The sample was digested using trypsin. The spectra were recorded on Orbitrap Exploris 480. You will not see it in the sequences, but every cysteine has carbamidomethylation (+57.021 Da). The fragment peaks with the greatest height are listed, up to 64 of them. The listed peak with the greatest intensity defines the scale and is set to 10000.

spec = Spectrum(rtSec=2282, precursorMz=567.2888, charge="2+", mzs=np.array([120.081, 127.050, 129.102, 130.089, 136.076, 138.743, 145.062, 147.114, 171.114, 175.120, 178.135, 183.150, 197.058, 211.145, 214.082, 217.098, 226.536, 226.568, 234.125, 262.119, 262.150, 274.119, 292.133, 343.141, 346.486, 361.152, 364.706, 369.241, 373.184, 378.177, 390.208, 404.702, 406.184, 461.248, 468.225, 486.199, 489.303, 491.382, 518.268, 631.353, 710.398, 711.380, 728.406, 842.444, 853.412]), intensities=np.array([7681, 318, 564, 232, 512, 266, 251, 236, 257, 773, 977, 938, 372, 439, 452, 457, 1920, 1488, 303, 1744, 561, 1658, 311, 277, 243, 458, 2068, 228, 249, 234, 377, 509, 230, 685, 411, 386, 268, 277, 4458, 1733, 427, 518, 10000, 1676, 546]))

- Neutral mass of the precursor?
  1132.563 Da, where the mass equals 2 times (m/z − 1.00728).

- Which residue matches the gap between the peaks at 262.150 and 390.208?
  Taking the difference yields 128.058, in agreement with glutamine (Q), residue mass 128.059.

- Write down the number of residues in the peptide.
  A total of 11 residues.

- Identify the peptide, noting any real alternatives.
  GSFNPLGAQSR, probability 0.99

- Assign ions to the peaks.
  120.081 is imm. F, 127.050 is b2-H2O, 145.062 is b2, 171.114 is internal-LG, 175.120 is y1, 183.150 is internal-PL-CO, 211.145 is internal-PL, 234.125 is internal-FN-CO, 262.119 is internal-FN, 262.150 is y2, 274.119 is b3-H2O, 292.133 is b3, 364.706 is y7++, 373.184 is y3-NH3, 390.208 is y3, 461.248 is y4, 486.199 is b5-NH3, 518.268 is y5, 631.353 is y6, 710.398 is y7-H2O, 711.380 is y7-NH3, 728.406 is y7, 842.444 is y8